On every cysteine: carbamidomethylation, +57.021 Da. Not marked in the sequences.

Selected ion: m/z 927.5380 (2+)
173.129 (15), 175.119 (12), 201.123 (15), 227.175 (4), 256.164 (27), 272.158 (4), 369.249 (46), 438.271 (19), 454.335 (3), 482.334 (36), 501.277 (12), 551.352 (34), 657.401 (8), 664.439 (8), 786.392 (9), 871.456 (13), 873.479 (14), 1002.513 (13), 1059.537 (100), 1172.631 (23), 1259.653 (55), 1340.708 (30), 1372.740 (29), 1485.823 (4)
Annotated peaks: 175.119 = y1 +R, 657.401 = y6, 873.479 = y8 +TD, 1002.513 = y9 +E, 1059.537 = y10 +G, 1172.631 = y11 +L, 1259.653 = y12 +S, 1372.740 = y13 +L, 1485.823 = y14 +L, 256.164 = b3 +AAI, 369.249 = b4 +L, 482.334 = b5 +L, 664.439 = b7-H2O, 454.335 = a5, 173.129 = int. LS-CO, 201.123 = int. LS, 227.175 = int. IL
Suggested sequence: AAILLLSLGETDAAQVLR, very strong, 99%
Precursor error: -0.4 ppm | Intensity explained: 78% | Backbone bonds with an ion: 10 of 17 | Taxon: Pseudomonas putida | Order not shown by the fragments: A1-I3, T11-D12, A13-L17

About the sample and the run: The sample derives from Pseudomonas putida KT2440. Recorded for this sample: strain: PaW85 (KT2440 isogenic); material: whole cells; genotype: wild type; medium: M9 glucose + casamino acids; time: mid-log phase. The digest was prepared with trypsin. Source instrument: LTQ Orbitrap XL.